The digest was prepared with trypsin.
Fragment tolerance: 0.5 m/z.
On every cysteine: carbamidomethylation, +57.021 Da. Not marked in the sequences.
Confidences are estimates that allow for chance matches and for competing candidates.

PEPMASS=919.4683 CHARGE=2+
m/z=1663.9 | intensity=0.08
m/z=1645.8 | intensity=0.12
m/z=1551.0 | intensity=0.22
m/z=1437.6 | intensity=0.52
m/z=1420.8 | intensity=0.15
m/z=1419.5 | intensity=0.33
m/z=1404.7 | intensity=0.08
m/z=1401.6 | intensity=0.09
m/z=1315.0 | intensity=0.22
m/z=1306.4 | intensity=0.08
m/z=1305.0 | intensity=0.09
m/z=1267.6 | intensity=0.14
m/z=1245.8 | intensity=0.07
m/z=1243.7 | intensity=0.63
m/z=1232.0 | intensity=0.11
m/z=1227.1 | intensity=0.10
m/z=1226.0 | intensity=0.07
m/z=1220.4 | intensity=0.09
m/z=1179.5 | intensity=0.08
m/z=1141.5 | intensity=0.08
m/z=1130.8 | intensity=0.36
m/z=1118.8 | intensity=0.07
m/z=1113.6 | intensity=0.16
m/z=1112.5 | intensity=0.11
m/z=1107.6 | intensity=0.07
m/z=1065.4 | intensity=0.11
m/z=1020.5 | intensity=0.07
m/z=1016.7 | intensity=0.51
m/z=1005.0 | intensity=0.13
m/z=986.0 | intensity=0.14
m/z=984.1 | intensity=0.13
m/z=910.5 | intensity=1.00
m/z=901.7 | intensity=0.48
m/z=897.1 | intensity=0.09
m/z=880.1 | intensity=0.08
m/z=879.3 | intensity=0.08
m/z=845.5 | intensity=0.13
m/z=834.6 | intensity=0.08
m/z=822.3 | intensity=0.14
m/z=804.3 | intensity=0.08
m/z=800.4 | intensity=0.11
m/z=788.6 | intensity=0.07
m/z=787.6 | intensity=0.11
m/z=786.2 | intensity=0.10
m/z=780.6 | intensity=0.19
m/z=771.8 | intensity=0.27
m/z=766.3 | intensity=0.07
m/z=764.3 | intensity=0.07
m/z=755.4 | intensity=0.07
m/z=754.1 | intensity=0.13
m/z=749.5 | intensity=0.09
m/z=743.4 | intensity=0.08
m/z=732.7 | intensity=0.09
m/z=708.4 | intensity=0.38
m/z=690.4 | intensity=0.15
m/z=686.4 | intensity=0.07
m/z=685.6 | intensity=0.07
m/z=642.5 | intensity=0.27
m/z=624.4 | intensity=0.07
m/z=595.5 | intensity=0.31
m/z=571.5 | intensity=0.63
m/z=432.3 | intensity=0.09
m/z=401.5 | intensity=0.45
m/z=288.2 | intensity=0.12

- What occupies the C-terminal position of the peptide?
  Arginine (R).

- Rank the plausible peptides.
  1. DYGSTALNTDSAAGLLIR (near certain, 99%)

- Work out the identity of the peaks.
  288.2 = y2, 401.5 = y3, 571.5 = y5, 642.5 = y6, 800.4 = y8, 1016.7 = y10, 1130.8 = y11, 1243.7 = y12, 1315.0 = y13, 780.6 = y16^2, 595.5 = b6, 708.4 = b7, 822.3 = b8, 1267.6 = b13, 1437.6 = b15, 1551.0 = b16, 1663.9 = b17, 624.4 = y6-18, 1113.6 = y11-17, 1226.0 = y12-18, 690.4 = b7-18, 804.3 = b8-18, 1020.5 = b10-18, 1107.6 = b11-18, 1179.5 = b12-17, 1306.4 = b14-18, 1420.8 = b15-17, 1645.8 = b17-18, 910.5 = prec-18^2